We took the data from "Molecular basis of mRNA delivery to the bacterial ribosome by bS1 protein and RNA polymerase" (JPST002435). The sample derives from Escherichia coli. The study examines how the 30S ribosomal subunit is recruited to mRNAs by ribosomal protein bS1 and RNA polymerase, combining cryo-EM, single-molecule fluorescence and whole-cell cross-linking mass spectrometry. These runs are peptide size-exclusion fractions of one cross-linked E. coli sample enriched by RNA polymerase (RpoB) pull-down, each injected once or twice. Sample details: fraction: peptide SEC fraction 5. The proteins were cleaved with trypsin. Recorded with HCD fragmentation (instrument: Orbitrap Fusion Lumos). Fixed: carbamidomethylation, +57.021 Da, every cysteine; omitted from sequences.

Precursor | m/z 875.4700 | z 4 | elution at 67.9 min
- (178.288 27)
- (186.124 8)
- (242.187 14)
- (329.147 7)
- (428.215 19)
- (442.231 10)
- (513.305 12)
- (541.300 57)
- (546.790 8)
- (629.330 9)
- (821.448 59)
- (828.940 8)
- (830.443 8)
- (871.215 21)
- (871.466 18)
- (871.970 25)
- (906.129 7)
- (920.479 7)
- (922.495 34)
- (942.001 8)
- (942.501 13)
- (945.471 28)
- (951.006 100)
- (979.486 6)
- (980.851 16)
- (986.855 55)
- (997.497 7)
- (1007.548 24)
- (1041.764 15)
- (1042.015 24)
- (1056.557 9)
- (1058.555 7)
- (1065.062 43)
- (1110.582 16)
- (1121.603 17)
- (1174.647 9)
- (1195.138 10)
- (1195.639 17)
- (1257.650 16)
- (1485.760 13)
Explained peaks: y10 at 1174.647, y15++ at 821.448, y16++ +T at 871.970, y17++ +T at 922.495, y18++ +G at 951.006, y19++ +I at 1007.548, y20++ +D at 1065.062, y21++ +I at 1121.603, y22++ +F at 1195.138, y28+++ at 986.855, b4 at 428.215, b5 +I at 541.300, b10 at 997.497, b11 +L at 1110.582, b12 +F at 1257.650, b14 +ID at 1485.760, y18-H2O++ at 942.001, y20-NH3++ at 1056.557, b10-H2O at 979.486, a5 at 513.305, precursor-NH3++++ at 871.215, int(AEQ) at 329.147, int(AEQI) at 442.231, precursor-NH3++++ iso1 at 871.466, y18-H2O++ iso1 at 942.501, y22++ iso1 at 1195.639
ID: VAEQIPNGSTLFIDIGTTPEAVAHALLNHSNLR
Probability: 90%
Mods: none
Elemental formula: C154H248N44O49
Precursor mass error: +6.9 ppm
Matched intensity: 77%
Cleavages seen: 12 of 32
Protein match: Glycerol-3-phosphate regulon repressor (glpR, P0ACL0)
Residues: 85-117
Species: Escherichia coli
Residues whose order the peaks leave open: V1-Q4, P6-T10, P19-A23, H24-R33